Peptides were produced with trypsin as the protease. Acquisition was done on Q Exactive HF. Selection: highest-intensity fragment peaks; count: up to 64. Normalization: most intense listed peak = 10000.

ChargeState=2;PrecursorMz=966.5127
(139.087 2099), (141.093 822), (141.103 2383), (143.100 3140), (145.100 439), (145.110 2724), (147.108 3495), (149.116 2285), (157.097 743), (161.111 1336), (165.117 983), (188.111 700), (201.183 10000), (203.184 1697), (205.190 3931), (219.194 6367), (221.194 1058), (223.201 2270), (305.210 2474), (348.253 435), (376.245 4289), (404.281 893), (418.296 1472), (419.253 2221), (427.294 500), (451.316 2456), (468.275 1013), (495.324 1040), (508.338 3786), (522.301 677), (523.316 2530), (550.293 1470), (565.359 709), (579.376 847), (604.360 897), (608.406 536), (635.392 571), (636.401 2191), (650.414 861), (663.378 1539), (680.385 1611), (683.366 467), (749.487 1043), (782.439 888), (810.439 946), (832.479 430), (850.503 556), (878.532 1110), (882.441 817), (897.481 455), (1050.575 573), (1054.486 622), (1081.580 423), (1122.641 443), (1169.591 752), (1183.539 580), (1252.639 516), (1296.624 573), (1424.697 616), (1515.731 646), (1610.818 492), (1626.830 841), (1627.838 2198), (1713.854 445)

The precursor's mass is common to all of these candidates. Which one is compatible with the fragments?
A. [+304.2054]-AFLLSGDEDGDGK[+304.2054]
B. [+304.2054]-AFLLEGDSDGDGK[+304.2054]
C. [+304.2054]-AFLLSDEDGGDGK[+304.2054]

B.

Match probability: 99%
Explained peaks: 376.245: b1; 508.338: y2; 523.316: b2; 305.210: cleaved tag; 451.316: y1; 636.401: b3; 680.385: y4; 878.532: b5; 749.487: b4; 495.324: a2; 882.441: y6; 1054.486: y8; 1424.697: b11; 1183.539: y9; 1050.575: b7; 1296.624: y10; 608.406: a3; 1252.639: b9; 348.253: a1